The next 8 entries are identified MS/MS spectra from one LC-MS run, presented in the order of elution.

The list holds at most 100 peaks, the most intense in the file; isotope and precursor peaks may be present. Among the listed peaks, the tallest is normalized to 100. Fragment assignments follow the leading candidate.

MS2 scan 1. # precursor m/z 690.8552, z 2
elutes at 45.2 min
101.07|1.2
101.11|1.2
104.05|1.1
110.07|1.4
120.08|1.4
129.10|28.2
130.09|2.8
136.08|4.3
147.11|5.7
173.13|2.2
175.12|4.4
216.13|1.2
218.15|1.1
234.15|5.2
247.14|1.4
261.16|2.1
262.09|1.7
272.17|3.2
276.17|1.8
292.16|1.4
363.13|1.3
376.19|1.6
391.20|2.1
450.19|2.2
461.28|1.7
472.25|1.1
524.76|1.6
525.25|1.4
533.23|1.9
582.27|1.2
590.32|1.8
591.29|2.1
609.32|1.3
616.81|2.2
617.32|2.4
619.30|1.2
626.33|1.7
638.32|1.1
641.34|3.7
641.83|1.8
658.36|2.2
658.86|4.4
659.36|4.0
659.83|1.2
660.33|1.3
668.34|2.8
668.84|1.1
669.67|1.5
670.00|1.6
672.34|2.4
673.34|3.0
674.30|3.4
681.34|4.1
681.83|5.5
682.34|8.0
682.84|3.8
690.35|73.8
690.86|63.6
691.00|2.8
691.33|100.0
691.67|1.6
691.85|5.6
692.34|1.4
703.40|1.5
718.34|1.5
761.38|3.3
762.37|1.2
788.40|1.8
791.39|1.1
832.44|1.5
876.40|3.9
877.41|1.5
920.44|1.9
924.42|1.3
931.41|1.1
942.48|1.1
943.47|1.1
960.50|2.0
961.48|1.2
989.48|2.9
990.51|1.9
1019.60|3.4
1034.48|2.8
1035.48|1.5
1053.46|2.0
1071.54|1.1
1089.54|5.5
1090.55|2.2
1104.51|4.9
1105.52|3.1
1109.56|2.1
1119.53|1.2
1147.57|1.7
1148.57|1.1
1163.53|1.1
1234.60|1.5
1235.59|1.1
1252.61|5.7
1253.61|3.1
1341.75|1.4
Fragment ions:
- 147.11: y1
- 234.15: y2
- 461.28: y4
- 590.32: y5
- 703.40: y6
- 832.44: y7
- 960.50: y8
- 1089.54: y9
- 1252.61: y10
- 292.16: b2
- 791.39: b6
- 920.44: b7
- 1034.48: b8
- 1147.57: b9
- 1234.60: b10
- 129.10: y1-H2O
- 130.09: y1-NH3
- 216.13: y2-H2O
- 942.48: y8-H2O
- 943.47: y8-NH3
- 1071.54: y9-H2O
- 101.11: a1
- 682.34: prec-NH3++
- 690.86: prec++
- 101.07: Q immonium
- 136.08: Y immonium
- 682.84: prec-NH3++ isotope
- 1035.48: b8 isotope
- 1090.55: y9 isotope
- 1148.57: b9 isotope
- 1253.61: y10 isotope
Top hit: KYEQEIENLSK
Estimated confidence: very high, 99%
Also possible: none
Further peaks fit a co-eluting peptide: FKDLDGSGAIDGGK/2 at m/z 690.34, with y3 261.16, b2 276.17, y4 376.19, b3 391.20, y9 761.38, y10 876.40, y12 1104.51, b11 1119.53

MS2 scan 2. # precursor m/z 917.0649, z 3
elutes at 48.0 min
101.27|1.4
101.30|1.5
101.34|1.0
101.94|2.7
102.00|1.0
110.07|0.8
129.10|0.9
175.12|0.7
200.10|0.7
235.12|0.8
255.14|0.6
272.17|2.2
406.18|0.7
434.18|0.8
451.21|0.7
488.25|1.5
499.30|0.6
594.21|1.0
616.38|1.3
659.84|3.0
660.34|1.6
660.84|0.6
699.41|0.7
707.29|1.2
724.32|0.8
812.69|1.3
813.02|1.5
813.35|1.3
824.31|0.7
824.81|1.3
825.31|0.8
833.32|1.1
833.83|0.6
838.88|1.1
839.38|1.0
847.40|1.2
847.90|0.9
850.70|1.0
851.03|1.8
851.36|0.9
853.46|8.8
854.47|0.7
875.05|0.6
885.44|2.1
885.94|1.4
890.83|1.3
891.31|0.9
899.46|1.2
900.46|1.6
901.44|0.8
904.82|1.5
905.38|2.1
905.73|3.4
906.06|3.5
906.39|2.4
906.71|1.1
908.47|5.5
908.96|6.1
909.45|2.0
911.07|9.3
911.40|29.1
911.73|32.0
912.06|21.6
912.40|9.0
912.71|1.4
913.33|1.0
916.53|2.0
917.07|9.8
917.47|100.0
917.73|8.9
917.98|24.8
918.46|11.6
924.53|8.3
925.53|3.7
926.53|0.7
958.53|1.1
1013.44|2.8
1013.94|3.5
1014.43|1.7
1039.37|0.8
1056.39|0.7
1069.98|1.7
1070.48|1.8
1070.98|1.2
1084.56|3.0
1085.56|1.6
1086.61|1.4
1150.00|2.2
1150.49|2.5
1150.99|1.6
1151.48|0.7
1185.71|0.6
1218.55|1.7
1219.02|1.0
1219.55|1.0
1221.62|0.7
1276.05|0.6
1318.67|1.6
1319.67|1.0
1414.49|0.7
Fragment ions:
- 175.12: y1
- 272.17: y2
- 499.30: y4
- 699.41: y6
- 924.53: y8
- 1084.56: y9
- 1221.62: y10
- 1318.67: y11
- 659.84: y11++
- 847.40: y14++
- 1013.44: y17++
- 1069.98: y18++
- 1150.00: y19++
- 812.69: y20+++
- 850.70: y21+++
- 200.10: b2
- 451.21: b4
- 724.32: b6
- 1056.39: b9
- 833.32: b14++
- 913.33: b15++
- 255.14: y2-NH3
- 838.88: y14-NH3++
- 434.18: b4-NH3
- 594.21: b5-NH3
- 707.29: b6-NH3
- 1039.37: b9-NH3
- 1414.49: b12-NH3
- 824.31: b14-H2O++
- 824.81: b14-NH3++
- 904.82: b15-NH3++
- 911.07: prec-H2O+++
- 911.40: prec-NH3+++
- 917.07: prec+++
- 235.12: internal PH
- 110.07: H immonium
- 660.34: y11++ isotope
- 660.84: y11++ 2nd isotope
- 813.02: y20+++ isotope
- 813.35: y20+++ 2nd isotope
- 825.31: b14-NH3++ isotope
- 839.38: y14-NH3++ isotope
- 847.90: y14++ isotope
- 851.03: y21+++ isotope
- 851.36: y21+++ 2nd isotope
- 911.73: prec-NH3+++ isotope
- 912.06: prec-NH3+++ 2nd isotope
- 912.40: prec-NH3+++ 3rd isotope
- 925.53: y8 isotope
- 926.53: y8 2nd isotope
- 1013.94: y17++ isotope
- 1014.43: y17++ 2nd isotope
- 1070.48: y18++ isotope
- 1070.98: y18++ 2nd isotope
- 1085.56: y9 isotope
- 1150.49: y19++ isotope
- 1150.99: y19++ 2nd isotope
- 1151.48: y19++ 3rd isotope
- 1319.67: y11 isotope
Top hit: QANHC[+57.0215]IGC[+57.0215]DQC[+57.0215]SPHC[+57.0215]PQSINIPR
Estimated confidence: very high, 99%
Also possible: none

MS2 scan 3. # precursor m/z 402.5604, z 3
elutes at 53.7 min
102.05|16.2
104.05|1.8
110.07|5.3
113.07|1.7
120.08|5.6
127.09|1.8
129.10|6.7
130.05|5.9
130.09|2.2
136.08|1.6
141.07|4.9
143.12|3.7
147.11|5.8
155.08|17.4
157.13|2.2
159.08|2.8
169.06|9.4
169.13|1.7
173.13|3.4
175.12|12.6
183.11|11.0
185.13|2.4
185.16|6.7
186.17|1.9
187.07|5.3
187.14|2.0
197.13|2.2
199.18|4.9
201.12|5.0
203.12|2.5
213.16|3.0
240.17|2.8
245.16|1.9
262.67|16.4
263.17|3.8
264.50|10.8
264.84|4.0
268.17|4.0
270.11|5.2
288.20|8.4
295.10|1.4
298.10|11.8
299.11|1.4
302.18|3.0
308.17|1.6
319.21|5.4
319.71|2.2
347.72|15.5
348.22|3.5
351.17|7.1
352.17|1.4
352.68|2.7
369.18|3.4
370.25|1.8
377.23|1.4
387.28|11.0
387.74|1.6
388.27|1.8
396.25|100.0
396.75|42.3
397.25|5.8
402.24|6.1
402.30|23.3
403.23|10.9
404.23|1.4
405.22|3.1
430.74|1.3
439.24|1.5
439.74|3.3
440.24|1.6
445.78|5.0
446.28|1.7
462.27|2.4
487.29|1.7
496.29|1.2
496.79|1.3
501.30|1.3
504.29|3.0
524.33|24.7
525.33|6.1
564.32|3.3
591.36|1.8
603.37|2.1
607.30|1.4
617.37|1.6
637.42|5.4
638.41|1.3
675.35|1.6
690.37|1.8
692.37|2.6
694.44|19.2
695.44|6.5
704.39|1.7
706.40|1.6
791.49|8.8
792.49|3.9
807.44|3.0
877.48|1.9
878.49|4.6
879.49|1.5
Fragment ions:
- 175.12: y1
- 288.20: y2
- 387.28: y3
- 524.33: y4
- 262.67: y4++
- 637.42: y5
- 319.21: y5++
- 694.44: y6
- 347.72: y6++
- 791.49: y7
- 396.25: y7++
- 445.78: y8++
- 187.07: b2
- 501.30: y9-H2O++
- 169.06: b2-H2O
- 298.10: b3-H2O
- 102.05: a1
- 159.08: a2
- 127.09: internal PG-CO
- 155.08: internal PG
- 169.13: internal VP-CO
- 185.16: internal VI-CO
- 197.13: internal VP
- 213.16: internal VI
- 268.17: internal PGI
- 308.17: internal GIH
- 405.22: internal PGIH
- 504.29: internal PGIHV
- 617.37: internal PGIHVI
- 110.07: H immonium
- 186.17: internal VI-CO isotope
- 263.17: y4++ isotope
- 299.11: b3-H2O isotope
- 319.71: y5++ isotope
- 348.22: y6++ isotope
- 396.75: y7++ isotope
- 397.25: y7++ 2nd isotope
- 446.28: y8++ isotope
- 525.33: y4 isotope
- 638.41: y5 isotope
- 695.44: y6 isotope
- 792.49: y7 isotope
Top hit: EGEVPGIHVIR
Estimated confidence: very high, 99%
Also possible: none

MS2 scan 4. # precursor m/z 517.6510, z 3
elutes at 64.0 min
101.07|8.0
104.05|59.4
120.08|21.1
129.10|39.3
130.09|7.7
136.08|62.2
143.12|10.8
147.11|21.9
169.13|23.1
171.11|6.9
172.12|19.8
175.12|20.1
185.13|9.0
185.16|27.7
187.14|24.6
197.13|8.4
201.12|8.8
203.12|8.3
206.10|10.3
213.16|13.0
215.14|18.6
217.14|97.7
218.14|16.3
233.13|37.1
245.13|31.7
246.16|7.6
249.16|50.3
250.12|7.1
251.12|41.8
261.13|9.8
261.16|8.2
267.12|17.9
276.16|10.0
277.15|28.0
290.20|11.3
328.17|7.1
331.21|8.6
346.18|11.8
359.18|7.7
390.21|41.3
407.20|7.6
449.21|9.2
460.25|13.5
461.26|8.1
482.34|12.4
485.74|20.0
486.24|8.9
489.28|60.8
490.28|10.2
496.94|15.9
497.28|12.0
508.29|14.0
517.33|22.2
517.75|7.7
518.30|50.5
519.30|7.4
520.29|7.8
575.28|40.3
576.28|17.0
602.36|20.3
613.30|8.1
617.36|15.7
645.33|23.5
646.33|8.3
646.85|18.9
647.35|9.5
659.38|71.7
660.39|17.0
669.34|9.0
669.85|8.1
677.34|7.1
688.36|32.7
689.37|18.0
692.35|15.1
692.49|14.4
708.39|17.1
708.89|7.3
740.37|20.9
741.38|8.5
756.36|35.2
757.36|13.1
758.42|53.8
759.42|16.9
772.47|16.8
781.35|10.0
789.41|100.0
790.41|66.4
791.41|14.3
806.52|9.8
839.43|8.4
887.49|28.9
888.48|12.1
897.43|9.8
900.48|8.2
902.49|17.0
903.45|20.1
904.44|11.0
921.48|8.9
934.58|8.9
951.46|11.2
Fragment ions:
- 147.11: y1
- 261.16: y2
- 617.36: y6
- 213.16: b2
- 482.34: b4
- 290.20: b5++
- 692.49: b6
- 806.52: b7
- 934.58: b8
- 129.10: y1-H2O
- 130.09: y1-NH3
- 185.16: a2
- 101.07: Q immonium
Top hit: IVRLPLNQVGSLNK
Estimated confidence: high, 90%
Also possible: none
Further peaks fit a co-eluting peptide: M[+15.9949]INYKDLGLVNTR/3 at m/z 518.28, with y1 175.12, b2 261.13, y3 390.21, y4 489.28, y5 602.36, y6 659.38, y7 772.47, b6 781.35, y8 887.49, b8 951.46

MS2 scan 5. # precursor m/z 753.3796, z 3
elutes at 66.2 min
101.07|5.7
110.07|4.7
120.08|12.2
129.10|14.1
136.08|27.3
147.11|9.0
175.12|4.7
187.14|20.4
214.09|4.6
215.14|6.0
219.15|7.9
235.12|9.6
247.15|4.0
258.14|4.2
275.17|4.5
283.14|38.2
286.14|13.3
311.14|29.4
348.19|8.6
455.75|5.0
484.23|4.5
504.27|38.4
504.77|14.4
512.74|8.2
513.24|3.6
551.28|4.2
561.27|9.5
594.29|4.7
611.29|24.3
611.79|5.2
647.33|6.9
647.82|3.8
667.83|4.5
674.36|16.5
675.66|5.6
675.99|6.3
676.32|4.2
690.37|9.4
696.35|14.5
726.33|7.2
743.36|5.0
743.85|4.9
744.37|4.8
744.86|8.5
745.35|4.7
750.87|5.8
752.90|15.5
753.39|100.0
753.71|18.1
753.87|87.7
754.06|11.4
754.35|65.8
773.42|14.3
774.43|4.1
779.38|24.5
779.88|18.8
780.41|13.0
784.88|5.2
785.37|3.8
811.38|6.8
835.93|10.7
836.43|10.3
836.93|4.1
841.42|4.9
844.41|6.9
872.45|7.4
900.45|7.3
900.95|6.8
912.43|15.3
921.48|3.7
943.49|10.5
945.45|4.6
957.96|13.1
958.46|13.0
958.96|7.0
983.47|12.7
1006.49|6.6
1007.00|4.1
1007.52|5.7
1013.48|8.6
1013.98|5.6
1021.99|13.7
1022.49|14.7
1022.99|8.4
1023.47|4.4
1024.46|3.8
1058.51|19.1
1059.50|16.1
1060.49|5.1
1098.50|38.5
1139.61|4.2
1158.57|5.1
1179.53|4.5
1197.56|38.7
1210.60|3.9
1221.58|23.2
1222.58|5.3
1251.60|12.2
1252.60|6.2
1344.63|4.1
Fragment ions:
- 175.12: y1
- 561.27: y6
- 674.36: y7
- 773.42: y8
- 455.75: y9++
- 1007.52: y10
- 504.27: y10++
- 784.88: y15++
- 841.42: y16++
- 1006.49: y19++
- 247.15: b2
- 690.37: b6
- 1251.60: b11
- 743.36: b13++
- 219.15: a2
- 110.07: H immonium
- 120.08: F immonium
- 504.77: y10++ isotope
- 743.85: b13++ isotope
- 785.37: y15++ isotope
- 1007.00: y19++ isotope
- 1252.60: b11 isotope
Top hit: VFSDKLTVMDDPHVIGANGSR
Estimated confidence: very high, 99%
Also possible: none
Further peaks fit a co-eluting peptide: YFVDATDEGYTVK/2 at m/z 754.35, with y1 147.11, b2 311.14, y7 811.38, y8 912.43, y9 983.47, y10 1098.50, y11 1197.56, y12 1344.63

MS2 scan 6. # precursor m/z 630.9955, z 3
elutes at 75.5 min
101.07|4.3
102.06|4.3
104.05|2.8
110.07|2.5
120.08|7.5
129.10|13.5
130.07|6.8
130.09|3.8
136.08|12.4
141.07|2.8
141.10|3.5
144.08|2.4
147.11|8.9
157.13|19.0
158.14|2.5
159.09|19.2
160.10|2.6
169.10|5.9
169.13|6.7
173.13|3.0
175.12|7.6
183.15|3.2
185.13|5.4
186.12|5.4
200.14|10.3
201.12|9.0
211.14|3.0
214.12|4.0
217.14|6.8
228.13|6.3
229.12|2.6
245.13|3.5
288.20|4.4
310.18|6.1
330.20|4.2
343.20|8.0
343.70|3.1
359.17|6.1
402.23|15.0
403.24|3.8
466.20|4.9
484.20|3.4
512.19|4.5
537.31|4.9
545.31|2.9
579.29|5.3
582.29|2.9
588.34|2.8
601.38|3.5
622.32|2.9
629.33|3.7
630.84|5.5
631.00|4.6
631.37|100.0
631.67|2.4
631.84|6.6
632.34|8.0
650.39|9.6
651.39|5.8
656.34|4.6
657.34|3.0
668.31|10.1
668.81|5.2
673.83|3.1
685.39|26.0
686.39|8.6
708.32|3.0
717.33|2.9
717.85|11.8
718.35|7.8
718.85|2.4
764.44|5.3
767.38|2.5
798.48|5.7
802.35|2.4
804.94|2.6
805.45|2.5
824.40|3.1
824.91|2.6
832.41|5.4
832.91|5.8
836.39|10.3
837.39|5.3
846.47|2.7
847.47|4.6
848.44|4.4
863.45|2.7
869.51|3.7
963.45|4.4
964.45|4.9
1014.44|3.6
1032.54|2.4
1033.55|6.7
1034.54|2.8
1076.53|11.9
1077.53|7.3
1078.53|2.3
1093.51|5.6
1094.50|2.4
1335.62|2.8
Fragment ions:
- 147.11: y1
- 402.23: y4
- 588.34: y6
- 685.39: y7
- 343.20: y7++
- 798.48: y8
- 869.51: y9
- 466.20: b5
- 579.29: b6
- 836.39: b8
- 1093.51: b10
- 129.10: y1-H2O
- 130.09: y1-NH3
- 631.00: prec+++
- 101.07: Q immonium
- 102.06: E immonium
- 110.07: H immonium
- 159.09: W immonium
- 160.10: W immonium isotope
- 343.70: y7++ isotope
- 403.24: y4 isotope
- 686.39: y7 isotope
- 837.39: b8 isotope
- 1094.50: b10 isotope
Top hit: GHEAAIEQWALPSVPASK
Estimated confidence: very high, 99%
Also possible: none

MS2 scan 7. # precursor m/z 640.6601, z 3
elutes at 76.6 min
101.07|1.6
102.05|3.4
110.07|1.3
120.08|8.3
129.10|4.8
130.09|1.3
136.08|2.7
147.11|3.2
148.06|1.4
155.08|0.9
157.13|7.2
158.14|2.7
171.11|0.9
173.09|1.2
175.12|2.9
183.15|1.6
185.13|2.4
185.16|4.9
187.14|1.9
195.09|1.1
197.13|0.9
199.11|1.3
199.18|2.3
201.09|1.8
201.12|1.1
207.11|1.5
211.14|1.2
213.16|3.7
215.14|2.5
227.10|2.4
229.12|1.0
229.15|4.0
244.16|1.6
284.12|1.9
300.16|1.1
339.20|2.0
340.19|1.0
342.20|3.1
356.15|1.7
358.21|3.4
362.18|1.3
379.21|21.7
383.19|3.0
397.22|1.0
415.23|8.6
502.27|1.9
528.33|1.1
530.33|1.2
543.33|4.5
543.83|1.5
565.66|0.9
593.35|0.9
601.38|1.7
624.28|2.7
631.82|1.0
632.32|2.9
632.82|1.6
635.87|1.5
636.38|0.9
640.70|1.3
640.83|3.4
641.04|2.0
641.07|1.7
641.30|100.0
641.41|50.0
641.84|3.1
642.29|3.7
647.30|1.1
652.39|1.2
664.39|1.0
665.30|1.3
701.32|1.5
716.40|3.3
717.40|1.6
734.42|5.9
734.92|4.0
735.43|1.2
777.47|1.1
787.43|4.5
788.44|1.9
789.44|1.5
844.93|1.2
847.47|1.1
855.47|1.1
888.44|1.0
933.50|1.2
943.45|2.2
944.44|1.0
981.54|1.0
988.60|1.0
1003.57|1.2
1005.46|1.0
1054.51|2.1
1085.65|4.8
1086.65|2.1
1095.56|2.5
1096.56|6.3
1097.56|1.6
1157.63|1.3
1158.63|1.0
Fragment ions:
- 147.11: y1
- 530.33: y5
- 601.38: y6
- 716.40: y7
- 787.43: y8
- 201.09: b2
- 300.16: b3
- 129.10: y1-H2O
- 130.09: y1-NH3
- 229.15: y2-NH3
- 383.19: b4-H2O
- 647.30: b6-H2O
- 102.05: a1
- 173.09: a2
- 101.07: Q immonium
- 136.08: Y immonium
- 717.40: y7 isotope
- 788.44: y8 isotope
- 789.44: y8 2nd isotope
Top hit: EAVTYTPEEIADAGQVVK
Estimated confidence: very high, 99%
Also possible: none

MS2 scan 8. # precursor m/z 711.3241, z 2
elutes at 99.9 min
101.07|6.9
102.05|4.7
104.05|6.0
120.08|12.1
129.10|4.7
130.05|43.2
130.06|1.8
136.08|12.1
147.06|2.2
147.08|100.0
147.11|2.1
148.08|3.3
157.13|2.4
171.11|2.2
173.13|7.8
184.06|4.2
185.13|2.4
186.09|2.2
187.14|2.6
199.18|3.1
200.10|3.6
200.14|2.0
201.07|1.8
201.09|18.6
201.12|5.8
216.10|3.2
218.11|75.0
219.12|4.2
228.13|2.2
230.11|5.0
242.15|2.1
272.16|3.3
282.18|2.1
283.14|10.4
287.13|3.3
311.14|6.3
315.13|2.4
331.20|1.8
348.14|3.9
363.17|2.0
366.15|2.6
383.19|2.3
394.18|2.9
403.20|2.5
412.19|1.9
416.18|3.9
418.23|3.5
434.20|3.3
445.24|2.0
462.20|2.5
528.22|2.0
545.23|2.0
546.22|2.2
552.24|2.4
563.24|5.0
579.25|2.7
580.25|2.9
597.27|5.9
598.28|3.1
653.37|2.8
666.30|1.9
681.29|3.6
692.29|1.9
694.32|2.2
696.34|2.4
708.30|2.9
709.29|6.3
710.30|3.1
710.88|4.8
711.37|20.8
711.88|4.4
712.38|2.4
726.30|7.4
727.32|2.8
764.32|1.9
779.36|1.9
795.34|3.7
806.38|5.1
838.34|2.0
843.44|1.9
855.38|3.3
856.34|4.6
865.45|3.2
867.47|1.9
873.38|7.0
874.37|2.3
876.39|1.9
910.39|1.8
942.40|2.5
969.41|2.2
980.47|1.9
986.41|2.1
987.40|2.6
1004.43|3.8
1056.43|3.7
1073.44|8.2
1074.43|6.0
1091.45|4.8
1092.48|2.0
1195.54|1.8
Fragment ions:
- 147.08: y1
- 218.11: y2
- 331.20: y3
- 418.23: y4
- 696.34: y6
- 311.14: b2
- 412.19: b3
- 597.27: b5
- 726.30: b6
- 873.38: b7
- 1004.43: b8
- 1091.45: b9
- 130.05: y1-NH3
- 200.10: y2-H2O
- 201.09: y2-NH3
- 394.18: b3-H2O
- 579.25: b5-H2O
- 580.25: b5-NH3
- 708.30: b6-H2O
- 709.29: b6-NH3
- 856.34: b7-NH3
- 986.41: b8-H2O
- 987.40: b8-NH3
- 1073.44: b9-H2O
- 283.14: a2
- 157.13: internal IA-CO
- 173.13: internal SI-CO
- 185.13: internal IA
- 186.09: internal NA
- 201.12: internal SI
- 216.10: internal TN
- 272.16: internal SIA
- 287.13: internal TNA
- 315.13: internal NAE
- 363.17: internal FTN
- 366.15: internal FMS
- 403.20: internal MSIA
- 416.18: internal TNAE
- 434.20: internal FTNA
- 462.20: internal NAEF
- 101.07: Q immonium
- 102.05: E immonium
- 104.05: M immonium
- 120.08: F immonium
- 136.08: Y immonium
- 148.08: y1 isotope
- 219.12: y2 isotope
- 1074.43: b9-H2O isotope
Top hit: YFTNAEFMSIAQ
Estimated confidence: very high, 99%
Also possible: none

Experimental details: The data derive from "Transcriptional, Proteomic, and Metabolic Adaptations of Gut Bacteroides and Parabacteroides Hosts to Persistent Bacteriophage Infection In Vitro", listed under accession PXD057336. The study asks how gut Bacteroides and Parabacteroides hosts adapt to persistent phage infection (crAss-like and other phages), allowing phage and host to coexist. Four phage-host pairs were serially co-cultured with phage, or without phage as controls, for 5 days in FAB medium, with 4 biological replicates each. Cell pellets and culture supernatants were collected at mid-log phase on day 5 for proteomics. Protease used: trypsin. Fragmentation by HCD; spectra measured on Orbitrap Exploris 480.